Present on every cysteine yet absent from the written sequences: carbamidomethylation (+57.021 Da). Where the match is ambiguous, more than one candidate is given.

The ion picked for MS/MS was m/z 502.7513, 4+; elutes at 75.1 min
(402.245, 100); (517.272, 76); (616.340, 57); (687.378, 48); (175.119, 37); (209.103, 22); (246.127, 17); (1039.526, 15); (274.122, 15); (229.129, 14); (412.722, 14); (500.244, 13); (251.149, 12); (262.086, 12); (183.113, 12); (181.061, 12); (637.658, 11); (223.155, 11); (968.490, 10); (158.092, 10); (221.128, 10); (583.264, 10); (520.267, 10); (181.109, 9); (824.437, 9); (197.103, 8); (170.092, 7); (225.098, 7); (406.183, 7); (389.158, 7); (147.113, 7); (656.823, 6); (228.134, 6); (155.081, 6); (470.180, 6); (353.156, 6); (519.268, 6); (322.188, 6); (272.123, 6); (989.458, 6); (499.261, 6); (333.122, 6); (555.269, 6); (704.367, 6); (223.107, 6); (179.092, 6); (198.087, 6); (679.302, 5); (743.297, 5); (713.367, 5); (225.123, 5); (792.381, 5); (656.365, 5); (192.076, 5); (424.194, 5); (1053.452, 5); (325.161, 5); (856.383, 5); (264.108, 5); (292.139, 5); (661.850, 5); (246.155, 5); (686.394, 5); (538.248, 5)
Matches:
1. INM(ox)AHLCIAGSHAVN(deam)GVAR (prob. 99%)
PTMs: oxidation on M3 and deamidation on N15
Formula: C83H138N28O26S2
Calculated monoisotopic mass: 2006.9778 Da
Intensity explained: 79%
Backbone bonds with an ion: 13 of 18
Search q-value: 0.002
Observed mass: 2006.976 Da
Explained peaks:
(402.245, 100) "y4+"; (517.272, 76) "y5+"; (616.340, 57) "y6+"; (687.378, 48) "y7+"; (175.119, 37) "y1+"; (209.103, 22) "internal AH"; (246.127, 17) "internal LC-CO"; (1039.526, 15) "y11+"; (274.122, 15) "internal LC"; (229.129, 14) "y2-NH3+"; (412.722, 14) "y8++"; (500.244, 13) "y5-NH3+"; (251.149, 12) "internal HL"; (262.086, 12) "internal NM(ox)"; (183.113, 12) "n/a"; (181.061, 12) "n/a"; (637.658, 11) "n/a"; (223.155, 11) "internal HL-CO"; (968.490, 10) "y10+"; (158.092, 10) "y1-NH3+"; (221.128, 10) "n/a"; (583.264, 10) "b5+"; (520.267, 10) "y11++"; (181.109, 9) "internal AH-CO"; (824.437, 9) "y8+"; (197.103, 8) "internal SH-CO"; (170.092, 7) "n/a"; (225.098, 7) "internal SH"; (406.183, 7) "n/a"; (389.158, 7) "n/a"; (147.113, 7) "n/a"; (656.823, 6) "y13++"; (228.134, 6) "b2+"; (155.081, 6) "n/a"; (470.180, 6) "internal NM(ox)AH"; (353.156, 6) "internal AGSH"; (519.268, 6) "b5-CH4SO+"; (322.188, 6) "internal AHL"; (272.123, 6) "internal VN(deam)G"; (989.458, 6) "n/a"; (499.261, 6) "n/a"; (333.122, 6) "internal NM(ox)A"; (555.269, 6) "a5+"; (704.367, 6) "y14-H2O++"; (223.107, 6) "n/a"; (179.092, 6) "n/a"; (198.087, 6) "n/a"; (679.302, 5) "n/a"; (743.297, 5) "n/a"; (713.367, 5) "y14++"; (225.123, 5) "n/a"; (792.381, 5) "b7-CH4SO+"; (656.365, 5) "n/a"; (192.076, 5) "n/a"; (424.194, 5) "n/a"; (1053.452, 5) "n/a"; (325.161, 5) "n/a"; (856.383, 5) "b7+"; (264.108, 5) "n/a"; (292.139, 5) "b5++"; (661.850, 5) "n/a"; (246.155, 5) "y2+"; (686.394, 5) "n/a"; (538.248, 5) "n/a"

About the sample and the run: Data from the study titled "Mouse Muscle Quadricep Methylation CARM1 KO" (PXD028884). The sample analysed here came from Mus musculus. Sample details: material: quadriceps muscle; genotype: CARM1 muscle knockout; extract: monomethyl arginine immunoaffinity enrichment. Proteolysis was carried out with trypsin. Tandem mass spectra were obtained on Q Exactive HF by means of HCD fragmentation.